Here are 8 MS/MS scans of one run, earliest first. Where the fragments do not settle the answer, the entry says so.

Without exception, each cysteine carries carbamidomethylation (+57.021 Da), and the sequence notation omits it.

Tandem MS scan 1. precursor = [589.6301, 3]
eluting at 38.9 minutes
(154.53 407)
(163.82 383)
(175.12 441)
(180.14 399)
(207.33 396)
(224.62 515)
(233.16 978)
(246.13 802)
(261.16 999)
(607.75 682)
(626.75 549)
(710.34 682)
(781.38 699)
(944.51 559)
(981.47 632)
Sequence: LFAIANAM(+15.99)HAGYTVDR picked at isotope +1
Match probability: 0.85
Molecular formula: C78H120N22O23S
Matched intensity: 42%
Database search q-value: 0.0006
Precursor neutral mass: 1765.868 Da (M+1 peak)
What each peak is: y1+ = 175.12, y6+ = 710.34, y7+ = 781.38, b2+ = 261.16, a2+ = 233.16

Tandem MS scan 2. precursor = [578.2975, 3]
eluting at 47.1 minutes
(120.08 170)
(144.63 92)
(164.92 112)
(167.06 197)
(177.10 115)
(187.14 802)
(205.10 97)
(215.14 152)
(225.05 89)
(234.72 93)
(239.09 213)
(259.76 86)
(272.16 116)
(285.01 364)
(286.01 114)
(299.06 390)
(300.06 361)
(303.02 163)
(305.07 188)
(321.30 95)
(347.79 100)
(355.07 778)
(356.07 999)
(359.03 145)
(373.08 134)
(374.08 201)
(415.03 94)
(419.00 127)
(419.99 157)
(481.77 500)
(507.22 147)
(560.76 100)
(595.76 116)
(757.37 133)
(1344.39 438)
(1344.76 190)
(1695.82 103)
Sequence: TLGFVTAADVHIACEK picked at isotope +1
Match probability: 0.65
Precursor neutral mass: 1731.871 Da (M+1 peak)
What each peak is: y4+ = 507.22, y6+ = 757.37, b2+ = 215.14, b3+ = 272.16, a2+ = 187.14, imm F = 120.08

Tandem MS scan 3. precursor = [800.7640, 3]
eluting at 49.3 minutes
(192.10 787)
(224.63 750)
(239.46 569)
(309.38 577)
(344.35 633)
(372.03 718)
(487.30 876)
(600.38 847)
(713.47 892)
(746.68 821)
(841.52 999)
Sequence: ELKDTVPAGTGM(+15.99)QNVQLLVVNR picked at isotope +2
Match probability: 0.55
Precursor neutral mass: 2399.270 Da (M+2 peak)
What each peak is: y4+ = 487.30, y5+ = 600.38, y6+ = 713.47, y7+ = 841.52

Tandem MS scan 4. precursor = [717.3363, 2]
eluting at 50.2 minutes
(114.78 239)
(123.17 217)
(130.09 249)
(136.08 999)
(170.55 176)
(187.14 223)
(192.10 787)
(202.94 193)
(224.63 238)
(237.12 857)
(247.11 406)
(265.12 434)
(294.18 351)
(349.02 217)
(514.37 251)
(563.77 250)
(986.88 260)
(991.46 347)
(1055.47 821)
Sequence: YTIDDM(+15.99)GVEVFK picked at isotope +1
Match probability: 0.80
Precursor neutral mass: 1432.658 Da (M+1 peak)
What each peak is: y2+ = 294.18, y9+ = 1055.47, b2+ = 265.12, y1-NH3+ = 130.09, b2-H2O+ = 247.11, a2+ = 237.12, imm Y = 136.08

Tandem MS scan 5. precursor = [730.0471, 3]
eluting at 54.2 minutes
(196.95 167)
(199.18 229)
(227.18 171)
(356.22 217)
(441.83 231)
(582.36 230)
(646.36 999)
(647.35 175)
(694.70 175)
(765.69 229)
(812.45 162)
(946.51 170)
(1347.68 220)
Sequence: LIELQSQNSDINSVPAM(+15.99)ALK picked at isotope +1
Match probability: 0.75
Could also be: LIELQSQN(+0.98)SDINSVPAM(+15.99)ALK 0.10
The extra dalton could be deamidation or an isotope peak.
Precursor neutral mass: 2187.119 Da (M+1 peak)
What each peak is under the best match: y6+ = 646.36, y9+ = 946.51, b2+ = 227.18, b3+ = 356.22, b7+ = 812.45, y6-CH4SO+ = 582.36, a2+ = 199.18

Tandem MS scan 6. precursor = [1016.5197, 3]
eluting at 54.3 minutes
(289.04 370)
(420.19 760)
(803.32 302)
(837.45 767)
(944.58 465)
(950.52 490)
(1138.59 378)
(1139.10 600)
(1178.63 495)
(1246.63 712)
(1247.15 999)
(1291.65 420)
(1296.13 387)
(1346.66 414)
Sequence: EPQTVTDTRPTTQQGEVDILTYTPTVR picked at isotope +1
Match probability: 0.60
Precursor neutral mass: 3046.537 Da (M+1 peak)
What each peak is: y7+ = 837.45, y8+ = 950.52, y10+ = 1178.63, y20++ = 1138.59, y22++ = 1246.63, y20++ isotope = 1139.10

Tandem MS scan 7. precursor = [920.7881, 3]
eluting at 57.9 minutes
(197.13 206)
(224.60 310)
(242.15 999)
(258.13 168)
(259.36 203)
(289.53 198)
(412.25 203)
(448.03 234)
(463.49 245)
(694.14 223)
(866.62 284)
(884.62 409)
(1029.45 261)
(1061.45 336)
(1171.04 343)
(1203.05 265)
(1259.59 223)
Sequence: AAVLGLIDTETTDERDDTM(+15.99)TITYAK picked at isotope +1
Match probability: 0.60
Precursor neutral mass: 2759.342 Da (M+1 peak)
What each peak is: y18++ = 1061.45, y21++ = 1203.05, y22++ = 1259.59, b3+ = 242.15, b5+ = 412.25

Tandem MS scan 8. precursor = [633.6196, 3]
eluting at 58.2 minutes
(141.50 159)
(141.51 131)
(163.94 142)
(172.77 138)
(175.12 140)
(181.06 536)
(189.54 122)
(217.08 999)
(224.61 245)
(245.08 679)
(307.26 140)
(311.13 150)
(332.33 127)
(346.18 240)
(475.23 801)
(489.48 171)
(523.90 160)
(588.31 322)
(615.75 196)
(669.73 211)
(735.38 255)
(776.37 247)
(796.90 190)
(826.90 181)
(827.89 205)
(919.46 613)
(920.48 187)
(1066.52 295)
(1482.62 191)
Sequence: DETGLNHFTM(+15.99)FIENGR picked at isotope +2
Match probability: 0.90
Molecular formula: C81H121N23O28S
Matched intensity: 53%
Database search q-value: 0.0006
Precursor neutral mass: 1897.837 Da (M+2 peak)
What each peak is: y1+ = 175.12, y3+ = 346.18, y4+ = 475.23, y5+ = 588.31, y6+ = 735.38, y13++ = 776.37, b2+ = 245.08, y8-CH4SO+ = 919.46, a2+ = 217.08

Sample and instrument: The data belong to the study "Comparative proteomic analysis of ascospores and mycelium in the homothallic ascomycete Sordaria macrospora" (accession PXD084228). The analysed material came from Sordaria macrospora. Experimental condition: genotype: wild type; medium: SWG medium. The peptides result from digestion with trypsin. Acquired on Q Exactive HF with HCD.